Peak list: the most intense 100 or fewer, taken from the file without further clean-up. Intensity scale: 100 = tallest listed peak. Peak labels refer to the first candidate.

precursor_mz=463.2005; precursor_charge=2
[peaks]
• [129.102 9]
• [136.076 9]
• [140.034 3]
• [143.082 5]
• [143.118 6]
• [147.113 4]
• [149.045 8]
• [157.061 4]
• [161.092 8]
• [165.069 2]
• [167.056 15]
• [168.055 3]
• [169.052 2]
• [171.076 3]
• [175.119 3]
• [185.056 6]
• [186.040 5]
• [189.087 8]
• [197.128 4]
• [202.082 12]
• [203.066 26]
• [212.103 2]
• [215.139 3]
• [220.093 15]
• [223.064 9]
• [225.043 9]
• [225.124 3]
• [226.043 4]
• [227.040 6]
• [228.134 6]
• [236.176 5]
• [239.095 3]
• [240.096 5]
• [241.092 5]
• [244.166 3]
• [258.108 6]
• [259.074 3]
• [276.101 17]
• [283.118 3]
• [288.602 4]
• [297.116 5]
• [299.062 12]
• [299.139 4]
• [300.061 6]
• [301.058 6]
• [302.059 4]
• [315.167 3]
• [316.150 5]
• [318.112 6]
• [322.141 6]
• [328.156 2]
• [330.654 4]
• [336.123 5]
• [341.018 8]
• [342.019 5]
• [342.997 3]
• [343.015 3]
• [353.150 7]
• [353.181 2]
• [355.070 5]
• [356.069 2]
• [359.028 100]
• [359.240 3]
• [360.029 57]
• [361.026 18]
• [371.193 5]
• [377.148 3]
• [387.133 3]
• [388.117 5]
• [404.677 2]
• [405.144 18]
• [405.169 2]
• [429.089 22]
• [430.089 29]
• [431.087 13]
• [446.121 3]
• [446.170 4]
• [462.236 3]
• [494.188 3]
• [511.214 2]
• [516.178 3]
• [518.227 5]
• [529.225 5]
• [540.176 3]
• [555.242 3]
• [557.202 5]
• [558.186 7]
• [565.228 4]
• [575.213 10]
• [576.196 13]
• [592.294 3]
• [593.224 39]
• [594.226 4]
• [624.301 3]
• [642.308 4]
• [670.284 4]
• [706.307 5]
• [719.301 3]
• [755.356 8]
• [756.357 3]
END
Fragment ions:
161.092  a2
171.076  b2-H2O
189.087  b2
202.082  y2-H2O
203.066  y2-NH3
220.093  y2
315.167  y3-H2O
316.150  y3-NH3
318.112  b3-H2O
336.123  b3
353.181  int QEL-H2O
371.193  int QEL
377.148  int TM(ox)Q
387.133  int M(ox)QE-H2O
405.144  int M(ox)QE
446.170  b4-H2O
518.227  int M(ox)QEL
529.225  b5-CH4SO
565.228  a5
575.213  b5-H2O
576.196  b5-NH3
593.224  b5
594.226  b5 iso1
642.308  b6-CH4SO
706.307  b6
719.301  y6-H2O
756.357  b7-CH4SO
ID: STM(ox)QELNS [0.98]
Modifications: oxidation on M3
Precursor mass error: +0.6 ppm
Explained intensity: 28%
Backbone bonds with an ion: 4 of 7
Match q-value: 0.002
From protein: Keratin, type I cytoskeletal 9 (KRT9, P35527)
Residues: 155-162
Organism: Homo sapiens
Termini: one end was not made by the enzyme

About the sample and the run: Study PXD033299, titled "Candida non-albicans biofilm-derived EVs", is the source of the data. Biological source: Lodderomyces parapsilosis CDC317. Conditions of this sample: strain: CDC 317 (ATCC MYA-4646); material: biofilm-derived extracellular vesicles; medium: RPMI 1640; time: 48 h biofilm; setting: biofilm in roller bottles, 37 °C. The proteins had been digested by trypsin. Instrument used: Q Exactive.